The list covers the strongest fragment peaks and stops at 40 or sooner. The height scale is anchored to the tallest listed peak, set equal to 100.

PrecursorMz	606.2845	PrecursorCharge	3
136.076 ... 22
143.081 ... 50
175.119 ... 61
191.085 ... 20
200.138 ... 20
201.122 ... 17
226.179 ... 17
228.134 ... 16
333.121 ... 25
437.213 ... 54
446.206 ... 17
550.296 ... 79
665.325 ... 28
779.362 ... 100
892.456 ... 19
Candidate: SMNIMNSFINDIFDR
Reliability: secure, 99%
Not ruled out: none
Mods: none
Precursor mass error: +1.8 ppm
Matched intensity: 80%
Bond coverage: 8 of 14
Neutral mass: 1815.832 Da
Residues whose order the peaks leave open: S1-N3, M5-F8, F13-D14
Marked peaks: y1+ (175.119), a2+ (191.085), int NI-CO (200.138), int NI (228.134), b3+ (333.121), y3+ (437.213), b4+ (446.206), y4+ (550.296), y5+ (665.325), y6+ (779.362), y7+ (892.456)

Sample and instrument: Digestion was done with trypsin. Acquisition was done on Q Exactive Plus.